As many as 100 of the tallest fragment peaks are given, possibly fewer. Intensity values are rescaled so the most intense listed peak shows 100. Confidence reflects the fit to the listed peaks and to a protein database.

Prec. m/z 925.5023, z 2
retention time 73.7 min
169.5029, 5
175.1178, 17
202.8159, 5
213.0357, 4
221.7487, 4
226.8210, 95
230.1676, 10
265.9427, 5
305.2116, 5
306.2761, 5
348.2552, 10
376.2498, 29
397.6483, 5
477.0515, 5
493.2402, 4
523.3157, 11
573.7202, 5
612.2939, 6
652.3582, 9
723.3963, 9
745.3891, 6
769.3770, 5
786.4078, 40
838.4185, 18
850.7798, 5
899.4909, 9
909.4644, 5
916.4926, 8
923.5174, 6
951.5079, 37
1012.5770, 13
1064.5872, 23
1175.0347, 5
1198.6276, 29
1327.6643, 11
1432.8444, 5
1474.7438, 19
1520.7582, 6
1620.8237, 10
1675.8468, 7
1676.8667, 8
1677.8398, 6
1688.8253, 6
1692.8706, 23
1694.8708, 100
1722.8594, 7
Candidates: {"[TMTpro]-AFEGELIPASQIDR": "almost certain"}
Mods: a TMTpro tag on the N-terminus
Formula: C76[13C]7H133N19[15N]2O26
Calculated mass: 1848.9906 Da
Precursor error: -0.3 ppm
Measured neutral mass: 1848.990 Da
Termini: one end was not made by the enzyme
Order not shown by the fragments: G4-E5, P8-D13
Interpreted peaks:
786.4078 → y7
951.5079 → b6
1198.6276 → y11
376.2498 → b1
1064.5872 → b7
1474.7438 → y13
838.4185 → b5
175.1178 → y1
1012.5770 → y9
523.3157 → b2
1327.6643 → y12
348.2552 → a1
652.3582 → b3
899.4909 → y8
916.4926 → precursor-H2O²⁺
612.2939 → PASQID internal
305.2116 → whole tag
769.3770 → y7-NH3

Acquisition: The proteins had been digested by trypsin. The spectra were recorded on Orbitrap Fusion Lumos.